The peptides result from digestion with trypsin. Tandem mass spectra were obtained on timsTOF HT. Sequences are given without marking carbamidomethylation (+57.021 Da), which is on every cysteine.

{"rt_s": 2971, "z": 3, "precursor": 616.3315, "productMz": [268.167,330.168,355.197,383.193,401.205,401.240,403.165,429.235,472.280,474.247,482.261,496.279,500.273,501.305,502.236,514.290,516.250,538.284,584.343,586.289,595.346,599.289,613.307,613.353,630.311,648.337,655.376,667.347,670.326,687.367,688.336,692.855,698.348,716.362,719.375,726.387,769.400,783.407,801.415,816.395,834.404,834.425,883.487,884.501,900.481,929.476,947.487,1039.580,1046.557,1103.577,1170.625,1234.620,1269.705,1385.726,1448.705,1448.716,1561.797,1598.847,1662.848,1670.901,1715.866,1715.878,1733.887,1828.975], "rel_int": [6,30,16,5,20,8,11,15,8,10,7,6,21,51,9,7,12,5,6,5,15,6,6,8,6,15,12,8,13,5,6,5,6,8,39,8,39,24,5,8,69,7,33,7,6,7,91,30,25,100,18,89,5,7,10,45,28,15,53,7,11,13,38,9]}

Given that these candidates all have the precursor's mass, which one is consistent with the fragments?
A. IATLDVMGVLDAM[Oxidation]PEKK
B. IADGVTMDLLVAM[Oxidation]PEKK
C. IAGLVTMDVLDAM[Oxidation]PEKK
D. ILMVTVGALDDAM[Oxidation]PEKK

Option A, IATLDVMGVLDAM[Oxidation]PEKK.

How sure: firm
Explained peaks:
268.17  b3-18
330.17  int. TLD
355.20  int. PEK
401.21  int. ATLD
403.17  int. DVMG
429.24  int. TLDV
474.25  y8(2+)
496.28  b5-18
501.31  y4
502.24  int. M[Oxidation]PEK
514.29  b5
584.34  y5-64
595.35  b6-18
613.35  b6
648.34  y5
655.38  y6-64
667.35  y12(2+)
719.38  y6
726.39  b7-18
783.41  b8-18
801.42  b8
816.40  y7-18
834.40  y7
883.49  y8-64
900.48  b9
929.48  y8-18
947.49  y8
1039.58  y10-64
1046.56  y9
1103.58  y10
1170.63  y11-64
1234.62  y11
1448.72  y13
1561.80  y14
1598.85  y15-64
1662.85  y15
1715.87  y16-18
1733.89  y16